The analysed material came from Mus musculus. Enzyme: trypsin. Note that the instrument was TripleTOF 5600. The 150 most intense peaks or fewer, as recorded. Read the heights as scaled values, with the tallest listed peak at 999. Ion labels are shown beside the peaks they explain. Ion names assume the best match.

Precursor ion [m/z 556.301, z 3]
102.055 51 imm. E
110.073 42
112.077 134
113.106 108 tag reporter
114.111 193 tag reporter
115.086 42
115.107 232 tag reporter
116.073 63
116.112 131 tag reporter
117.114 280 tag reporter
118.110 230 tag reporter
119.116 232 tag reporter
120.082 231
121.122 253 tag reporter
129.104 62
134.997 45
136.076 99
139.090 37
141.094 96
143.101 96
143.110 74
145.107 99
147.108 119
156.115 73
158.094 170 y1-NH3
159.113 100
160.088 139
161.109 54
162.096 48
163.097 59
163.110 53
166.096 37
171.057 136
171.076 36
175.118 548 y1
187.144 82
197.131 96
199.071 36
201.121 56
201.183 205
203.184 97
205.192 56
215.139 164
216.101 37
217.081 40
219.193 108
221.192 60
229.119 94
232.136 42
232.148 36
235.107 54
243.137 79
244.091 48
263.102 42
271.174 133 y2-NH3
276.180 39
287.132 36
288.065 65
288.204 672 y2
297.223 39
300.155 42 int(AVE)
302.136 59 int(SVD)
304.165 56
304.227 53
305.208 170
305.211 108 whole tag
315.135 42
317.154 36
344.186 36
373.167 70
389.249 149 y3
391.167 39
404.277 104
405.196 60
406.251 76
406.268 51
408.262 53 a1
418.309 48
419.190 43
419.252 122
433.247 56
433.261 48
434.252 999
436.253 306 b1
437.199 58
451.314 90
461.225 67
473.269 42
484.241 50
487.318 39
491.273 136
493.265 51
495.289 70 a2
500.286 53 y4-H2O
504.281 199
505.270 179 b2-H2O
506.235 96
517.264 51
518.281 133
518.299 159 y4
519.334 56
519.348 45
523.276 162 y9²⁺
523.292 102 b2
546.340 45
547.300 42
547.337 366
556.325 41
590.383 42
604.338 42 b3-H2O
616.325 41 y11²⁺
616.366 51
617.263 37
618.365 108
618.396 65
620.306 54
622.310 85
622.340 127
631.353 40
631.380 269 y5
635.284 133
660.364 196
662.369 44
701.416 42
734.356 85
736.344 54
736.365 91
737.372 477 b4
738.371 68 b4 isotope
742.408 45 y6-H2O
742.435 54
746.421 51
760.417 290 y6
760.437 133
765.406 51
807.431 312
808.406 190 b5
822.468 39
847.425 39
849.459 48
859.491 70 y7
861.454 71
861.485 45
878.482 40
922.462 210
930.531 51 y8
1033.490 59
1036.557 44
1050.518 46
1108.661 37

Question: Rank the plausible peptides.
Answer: (itraq8)-MSVDAVEIETLR
Posterior probability: 99%

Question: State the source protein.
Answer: General transcription factor II-I (Gtf2i, Q9ESZ8), residues 102 to 113.

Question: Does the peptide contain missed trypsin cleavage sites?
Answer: Zero.